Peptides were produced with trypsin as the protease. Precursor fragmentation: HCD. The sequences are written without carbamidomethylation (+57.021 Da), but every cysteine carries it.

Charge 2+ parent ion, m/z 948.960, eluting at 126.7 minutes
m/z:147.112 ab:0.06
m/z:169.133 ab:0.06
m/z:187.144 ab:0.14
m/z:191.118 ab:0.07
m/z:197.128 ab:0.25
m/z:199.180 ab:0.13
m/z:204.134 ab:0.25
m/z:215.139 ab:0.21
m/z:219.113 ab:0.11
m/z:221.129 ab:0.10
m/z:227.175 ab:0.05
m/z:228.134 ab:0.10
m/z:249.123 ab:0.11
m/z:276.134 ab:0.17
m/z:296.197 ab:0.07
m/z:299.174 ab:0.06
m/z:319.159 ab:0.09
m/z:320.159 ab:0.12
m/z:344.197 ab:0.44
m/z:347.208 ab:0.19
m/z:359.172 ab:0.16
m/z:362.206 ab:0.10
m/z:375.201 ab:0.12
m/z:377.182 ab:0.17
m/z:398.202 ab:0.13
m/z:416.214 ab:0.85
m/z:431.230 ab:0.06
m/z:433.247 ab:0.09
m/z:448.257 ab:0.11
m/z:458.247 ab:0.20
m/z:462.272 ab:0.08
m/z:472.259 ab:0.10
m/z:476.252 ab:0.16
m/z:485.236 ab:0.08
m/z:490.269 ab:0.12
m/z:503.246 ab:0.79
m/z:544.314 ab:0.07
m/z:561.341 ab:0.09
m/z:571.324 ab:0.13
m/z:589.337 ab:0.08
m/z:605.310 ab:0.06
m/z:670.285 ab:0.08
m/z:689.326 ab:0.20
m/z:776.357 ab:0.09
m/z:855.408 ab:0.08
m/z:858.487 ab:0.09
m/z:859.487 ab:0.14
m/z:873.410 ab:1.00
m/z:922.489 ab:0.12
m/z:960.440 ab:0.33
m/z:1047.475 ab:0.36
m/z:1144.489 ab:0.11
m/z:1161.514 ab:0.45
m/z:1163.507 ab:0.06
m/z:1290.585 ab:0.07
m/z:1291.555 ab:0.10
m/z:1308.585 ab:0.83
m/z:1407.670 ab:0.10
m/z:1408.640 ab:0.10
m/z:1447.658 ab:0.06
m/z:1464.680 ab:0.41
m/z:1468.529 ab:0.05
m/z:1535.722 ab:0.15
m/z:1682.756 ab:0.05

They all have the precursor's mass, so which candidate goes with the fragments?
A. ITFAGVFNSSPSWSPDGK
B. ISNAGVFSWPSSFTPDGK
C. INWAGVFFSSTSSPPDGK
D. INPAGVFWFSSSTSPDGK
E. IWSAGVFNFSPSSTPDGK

Choose A, ITFAGVFNSSPSWSPDGK.

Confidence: almost certain
Peak assignments: 873.41 (y8+); 416.21 (y4+); 1308.59 (y12+); 503.25 (y5+); 1161.51 (y11+); 344.20 (b3-H2O+); 1464.68 (y14+); 1047.48 (y10+); 960.44 (y9+); 204.13 (y2+); 197.13 (b2-H2O+); 215.14 (b2+); 689.33 (y6+); 276.13 (internal FAG); 377.18 (internal TFAG); 1535.72 (y15+); 187.14 (a2+); 398.20 (y4-H2O+); 571.32 (b6-H2O+); 320.16 (internal TFA); 490.27 (b5+); 375.20 (internal FAGV); 1144.49 (y11-NH3+); 249.12 (internal TF); 219.11 (internal FA); 1291.56 (y12-NH3+); 362.21 (b3+); 1407.67 (y13+); 472.26 (b5-H2O+); 228.13 (internal AGV); 221.13 (internal TF-CO); 776.36 (y7+); 433.25 (b4+); 561.34 (a6+); 319.16 (y3+); 462.27 (a5+); 589.34 (b6+); 485.24 (y5-H2O+); 670.29 (internal PSWSPD); 855.41 (y8-H2O+); 191.12 (internal FA-CO); 1290.59 (y12-H2O+); 1447.66 (y14-NH3+); 147.11 (y1+); 1682.76 (y16+)